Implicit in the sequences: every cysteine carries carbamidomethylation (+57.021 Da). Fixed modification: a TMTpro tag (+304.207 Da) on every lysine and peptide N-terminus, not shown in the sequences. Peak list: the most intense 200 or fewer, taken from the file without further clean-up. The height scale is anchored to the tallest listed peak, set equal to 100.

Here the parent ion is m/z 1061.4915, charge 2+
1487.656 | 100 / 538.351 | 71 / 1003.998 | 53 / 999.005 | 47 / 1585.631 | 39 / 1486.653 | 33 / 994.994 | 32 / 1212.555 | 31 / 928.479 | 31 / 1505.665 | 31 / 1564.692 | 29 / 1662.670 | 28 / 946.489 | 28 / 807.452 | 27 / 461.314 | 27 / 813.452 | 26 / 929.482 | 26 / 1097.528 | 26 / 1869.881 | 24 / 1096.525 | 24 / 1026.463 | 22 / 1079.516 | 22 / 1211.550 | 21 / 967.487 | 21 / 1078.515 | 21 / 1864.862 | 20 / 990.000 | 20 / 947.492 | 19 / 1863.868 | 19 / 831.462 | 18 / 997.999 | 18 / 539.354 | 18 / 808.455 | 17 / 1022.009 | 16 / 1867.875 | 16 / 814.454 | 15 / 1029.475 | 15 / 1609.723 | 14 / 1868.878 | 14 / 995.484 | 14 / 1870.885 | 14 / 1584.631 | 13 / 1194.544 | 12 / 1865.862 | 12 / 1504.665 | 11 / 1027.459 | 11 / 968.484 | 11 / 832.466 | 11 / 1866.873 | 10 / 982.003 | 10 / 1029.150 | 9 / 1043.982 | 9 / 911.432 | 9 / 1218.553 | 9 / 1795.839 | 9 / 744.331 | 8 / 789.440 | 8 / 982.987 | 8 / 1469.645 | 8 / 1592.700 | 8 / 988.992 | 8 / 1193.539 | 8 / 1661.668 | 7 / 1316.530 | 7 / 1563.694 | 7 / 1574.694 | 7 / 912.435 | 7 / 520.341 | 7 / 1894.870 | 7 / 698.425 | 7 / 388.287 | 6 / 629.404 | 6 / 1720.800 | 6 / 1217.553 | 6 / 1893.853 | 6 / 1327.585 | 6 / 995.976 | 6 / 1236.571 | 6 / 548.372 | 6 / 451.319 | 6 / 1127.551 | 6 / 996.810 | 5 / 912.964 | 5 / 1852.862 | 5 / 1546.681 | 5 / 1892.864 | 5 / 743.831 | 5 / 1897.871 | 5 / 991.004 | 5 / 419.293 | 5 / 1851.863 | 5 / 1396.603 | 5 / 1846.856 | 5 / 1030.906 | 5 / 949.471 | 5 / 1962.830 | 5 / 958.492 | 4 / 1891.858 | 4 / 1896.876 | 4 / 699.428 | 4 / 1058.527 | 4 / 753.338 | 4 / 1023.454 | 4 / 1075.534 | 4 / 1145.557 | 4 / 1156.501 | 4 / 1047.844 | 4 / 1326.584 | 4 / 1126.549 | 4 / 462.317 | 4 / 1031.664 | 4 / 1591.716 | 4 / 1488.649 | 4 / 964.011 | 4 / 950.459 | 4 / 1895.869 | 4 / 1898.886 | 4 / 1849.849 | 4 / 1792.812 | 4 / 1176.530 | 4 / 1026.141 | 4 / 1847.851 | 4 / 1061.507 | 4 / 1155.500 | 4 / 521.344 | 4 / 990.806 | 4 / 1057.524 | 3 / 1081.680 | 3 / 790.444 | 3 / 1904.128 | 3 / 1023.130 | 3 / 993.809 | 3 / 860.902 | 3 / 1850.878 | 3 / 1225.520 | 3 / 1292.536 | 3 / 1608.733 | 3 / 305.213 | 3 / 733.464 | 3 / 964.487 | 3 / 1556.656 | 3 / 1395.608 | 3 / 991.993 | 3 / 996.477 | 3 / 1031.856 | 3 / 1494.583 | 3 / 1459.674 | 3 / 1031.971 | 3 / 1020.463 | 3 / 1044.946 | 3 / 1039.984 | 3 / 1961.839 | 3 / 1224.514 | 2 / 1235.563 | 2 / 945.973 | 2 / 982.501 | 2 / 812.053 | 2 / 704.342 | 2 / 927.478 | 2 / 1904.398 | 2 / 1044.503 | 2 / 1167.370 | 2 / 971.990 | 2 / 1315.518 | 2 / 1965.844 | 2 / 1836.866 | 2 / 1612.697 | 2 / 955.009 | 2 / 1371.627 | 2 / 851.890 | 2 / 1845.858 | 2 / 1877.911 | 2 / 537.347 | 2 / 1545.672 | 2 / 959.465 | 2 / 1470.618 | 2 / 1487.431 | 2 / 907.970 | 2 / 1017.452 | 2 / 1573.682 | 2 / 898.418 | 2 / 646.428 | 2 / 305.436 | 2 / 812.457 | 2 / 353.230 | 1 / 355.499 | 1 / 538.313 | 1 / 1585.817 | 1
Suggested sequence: RPAS[Phospho]DDECPGDSK
Confidence: 99%
Modified residues: phosphorylation on S4
Error: -0.5 ppm
Intensity explained: 38%
Bond coverage: 9 of 12
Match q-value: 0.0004
Protein match: E3 ubiquitin-protein ligase UHRF2 (Uhrf2, Q7TMI3)
Protein positions: 665-677
Organism: Mus musculus
Residues whose order the peaks leave open: P2-A3, P9-D11
Assigned peaks:
mz,ion
305.21,tag ion
451.32,y(1)
461.31,b(1)
462.32,b(1) 13C
520.34,y(2)-H2O
521.34,y(2)-H2O 13C
538.35,y(2)
539.35,y(2) 13C
629.40,b(3)
698.43,b(4)-H3PO4
699.43,b(4)-H3PO4 13C
743.83,b(11)-H3PO4 2+
744.33,b(11)-H3PO4 2+ 13C
789.44,y(5)-H2O
790.44,y(5)-H2O 13C
807.45,y(5)
808.46,y(5) 13C
813.45,b(5)-H3PO4
814.45,b(5)-H3PO4 13C
911.43,b(5)
912.44,b(5) 13C
928.48,b(6)-H3PO4
929.48,b(6)-H3PO4 13C
949.47,y(6)-H2O
950.46,y(6)-NH3
967.49,y(6)
968.48,y(6) 13C
1026.46,b(6)
1027.46,b(6) 13C
1057.52,b(7)-H3PO4
1058.53,b(7)-H3PO4 13C
1078.52,y(7)-H2O
1079.52,y(7)-H2O 13C
1096.53,y(7)
1097.53,y(7) 13C
1155.50,b(7)
1156.50,b(7) 13C
1193.54,y(8)-H2O
1211.55,y(8)
1212.56,y(8) 13C
1217.55,b(8)-H3PO4
1218.55,b(8)-H3PO4 13C
1315.52,b(8)
1326.58,y(9)
1327.59,y(9) 13C
1371.63,b(10)-H3PO4
1395.61,y(10)-H3PO4
1396.60,y(10)-H3PO4 13C
1486.65,b(11)-H3PO4
1563.69,y(12)-H3PO4
1573.68,b(12)-H3PO4
1584.63,b(11)
1661.67,y(12)

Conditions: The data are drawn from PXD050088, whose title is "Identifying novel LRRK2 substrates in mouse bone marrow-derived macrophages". Source species: Mus musculus. Recorded for this sample: material: bone marrow-derived macrophages. Protein cleavage by trypsin. Fragmentation by CID; spectra measured on Orbitrap Eclipse.